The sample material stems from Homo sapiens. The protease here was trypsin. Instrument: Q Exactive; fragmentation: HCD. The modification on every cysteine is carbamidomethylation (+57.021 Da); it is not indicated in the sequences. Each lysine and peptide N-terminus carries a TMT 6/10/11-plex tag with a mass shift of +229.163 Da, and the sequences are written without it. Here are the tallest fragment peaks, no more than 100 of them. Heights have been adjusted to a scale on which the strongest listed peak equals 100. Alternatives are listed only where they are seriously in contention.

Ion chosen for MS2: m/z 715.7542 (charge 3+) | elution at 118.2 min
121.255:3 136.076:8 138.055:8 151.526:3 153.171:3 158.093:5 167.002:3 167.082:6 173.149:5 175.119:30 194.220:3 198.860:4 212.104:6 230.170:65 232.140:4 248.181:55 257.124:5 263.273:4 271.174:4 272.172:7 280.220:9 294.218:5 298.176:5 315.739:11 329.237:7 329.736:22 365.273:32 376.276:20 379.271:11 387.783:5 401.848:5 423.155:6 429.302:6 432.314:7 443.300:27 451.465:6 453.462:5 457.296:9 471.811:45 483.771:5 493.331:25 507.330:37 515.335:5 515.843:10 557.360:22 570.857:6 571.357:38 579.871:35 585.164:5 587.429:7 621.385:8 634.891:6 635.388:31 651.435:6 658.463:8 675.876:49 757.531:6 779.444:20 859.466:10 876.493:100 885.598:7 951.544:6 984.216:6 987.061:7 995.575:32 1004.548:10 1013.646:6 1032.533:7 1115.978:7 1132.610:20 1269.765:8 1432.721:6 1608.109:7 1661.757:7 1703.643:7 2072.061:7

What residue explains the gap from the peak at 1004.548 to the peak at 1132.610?
The distance between the peaks is 128.062, which fits the residue mass of glutamine (Q), 128.059.

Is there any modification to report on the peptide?
No, none.

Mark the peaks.
136.08	imm Y
158.09	y1-NH3
175.12	y1
230.17	cleaved tag
257.12	int(QQ)
271.17	y2-NH3
294.22	b1++
298.18	int(PSL)
329.74	b2++
379.27	b3++
443.30	b4++
471.81	b5++
507.33	b6++
571.36	b7++
587.43	b1
635.39	b8++
658.46	b2
757.53	b3
779.44	y6
859.47	y7-NH3
876.49	y7
885.60	b4
1004.55	y8
1013.65	b6
1132.61	y9
1269.77	b8

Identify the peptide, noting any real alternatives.
KAVQGAQQPSLYQIR (99%)

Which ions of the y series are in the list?
y1, y6, y7, y8 and y9.

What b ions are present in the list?
b1, b2, b3, b4, b5, b6, b7 and b8.